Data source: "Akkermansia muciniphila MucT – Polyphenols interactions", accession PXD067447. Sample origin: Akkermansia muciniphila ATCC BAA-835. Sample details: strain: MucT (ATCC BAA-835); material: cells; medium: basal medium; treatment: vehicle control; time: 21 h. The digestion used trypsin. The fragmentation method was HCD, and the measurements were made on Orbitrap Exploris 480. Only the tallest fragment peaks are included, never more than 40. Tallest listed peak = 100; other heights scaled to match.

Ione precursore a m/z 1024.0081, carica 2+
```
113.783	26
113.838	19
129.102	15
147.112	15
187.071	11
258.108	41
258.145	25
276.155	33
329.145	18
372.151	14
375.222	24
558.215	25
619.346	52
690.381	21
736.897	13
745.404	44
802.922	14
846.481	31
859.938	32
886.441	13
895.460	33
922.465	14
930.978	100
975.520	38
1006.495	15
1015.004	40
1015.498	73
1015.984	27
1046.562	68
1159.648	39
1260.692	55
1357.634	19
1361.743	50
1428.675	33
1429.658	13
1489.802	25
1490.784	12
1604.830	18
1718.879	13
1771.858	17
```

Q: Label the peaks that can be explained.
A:
147.11	y1
276.16	y2
375.22	y3
619.35	y5
690.38	y6
846.48	y7
975.52	y8
1046.56	y9
1159.65	y10
1260.69	y11
1361.74	y12
1489.80	y13
745.40	y13^2
1604.83	y14
802.92	y14^2
1718.88	y15
859.94	y15^2
895.46	y16^2
930.98	y17^2
187.07	b2
258.11	b3
329.15	b4
558.22	b6
1357.63	b13
1428.68	b14
1771.86	b17
886.44	b17^2
129.10	y1-18
258.15	y2-18
736.90	y13-17^2
922.47	y17-17^2
1015.00	parent-18^2
1015.50	parent-17^2
372.15	int. DAAN

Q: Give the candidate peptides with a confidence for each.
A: ADAANDQTTLAERAPFVEK
Certainty: 99%

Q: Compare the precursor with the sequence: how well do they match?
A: The theoretical value, m/z 1024.0082, yields a relative error of -0.1 ppm.

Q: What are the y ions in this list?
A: y1, y2, y3, y5, y6, y7, y8, y9, y10, y11, y12, y13, y14, y15, y16 and y17.